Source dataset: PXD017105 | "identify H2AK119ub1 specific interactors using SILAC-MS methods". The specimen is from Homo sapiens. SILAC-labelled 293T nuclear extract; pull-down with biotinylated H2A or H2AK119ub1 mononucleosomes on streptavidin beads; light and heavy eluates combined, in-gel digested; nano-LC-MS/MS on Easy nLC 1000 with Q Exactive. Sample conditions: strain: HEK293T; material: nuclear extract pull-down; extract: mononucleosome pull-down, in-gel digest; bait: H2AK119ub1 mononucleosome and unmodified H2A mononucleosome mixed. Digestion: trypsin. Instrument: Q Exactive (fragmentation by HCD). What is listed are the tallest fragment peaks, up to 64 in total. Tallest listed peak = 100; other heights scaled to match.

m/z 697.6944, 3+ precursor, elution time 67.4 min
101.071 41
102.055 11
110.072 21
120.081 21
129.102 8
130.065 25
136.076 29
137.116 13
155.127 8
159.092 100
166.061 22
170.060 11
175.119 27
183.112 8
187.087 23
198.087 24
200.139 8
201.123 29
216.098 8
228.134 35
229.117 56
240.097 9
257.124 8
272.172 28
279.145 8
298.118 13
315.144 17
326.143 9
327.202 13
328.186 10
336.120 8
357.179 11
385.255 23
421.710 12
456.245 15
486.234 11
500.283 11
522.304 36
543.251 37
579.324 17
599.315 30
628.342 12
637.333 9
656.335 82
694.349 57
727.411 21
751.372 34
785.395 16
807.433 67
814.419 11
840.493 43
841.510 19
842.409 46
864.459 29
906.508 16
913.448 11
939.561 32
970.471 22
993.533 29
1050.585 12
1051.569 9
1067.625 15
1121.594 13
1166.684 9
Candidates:
1. [Carbamidomethyl]-RAEEIWQQSVIGDYLAR - very low, 25%
2. RAE[Carbamidomethyl]EIWQQSVIGDYLAR - very low, 25%
3. RAEE[Carbamidomethyl]IWQQSVIGDYLAR - very low, 25%
4. another sequence or form - very low, 25%
The site of the modification is ambiguous.
What each peak is (best match): Q immonium = 101.071, E immonium = 102.055, Y immonium = 136.076, W immonium = 159.092, y1 = 175.119, internal QS-18 = 198.087, internal QS = 216.098, internal QQ = 257.124, internal WQ = 315.144, internal GDY = 336.120, b6^2 = 421.710, y4 = 522.304, b4 = 543.251, a5 = 628.342, y5 = 637.333, b5 = 656.335, y6 = 694.349, y7 = 807.433, a6 = 814.419, b6 = 842.409, y8 = 906.508, b7 = 970.471, y9 = 993.533, y10 = 1121.594